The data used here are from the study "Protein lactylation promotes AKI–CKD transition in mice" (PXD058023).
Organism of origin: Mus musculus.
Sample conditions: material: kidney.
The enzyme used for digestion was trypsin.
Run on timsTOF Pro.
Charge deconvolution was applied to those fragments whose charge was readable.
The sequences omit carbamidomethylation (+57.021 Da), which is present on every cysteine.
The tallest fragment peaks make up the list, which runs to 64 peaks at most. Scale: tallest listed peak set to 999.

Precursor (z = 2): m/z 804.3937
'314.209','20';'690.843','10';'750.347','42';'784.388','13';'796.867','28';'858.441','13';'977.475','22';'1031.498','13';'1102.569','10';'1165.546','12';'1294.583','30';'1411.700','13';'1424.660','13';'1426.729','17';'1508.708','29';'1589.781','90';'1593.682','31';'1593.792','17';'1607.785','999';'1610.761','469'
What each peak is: y6 (750.347); y8 +NI (977.475); y10 +GM (1165.546); y11 +E (1294.583); y12 +K[hydroxyisobutyryl] (1508.708); b2 +VK[hydroxyisobutyryl] (314.209); b7 (858.441); parent (1607.785)
Possible peptides:
1. VK[hydroxyisobutyryl]EGMNIVEAM[Oxidation]ER (confidence 40%)
2. other (confidence 60%)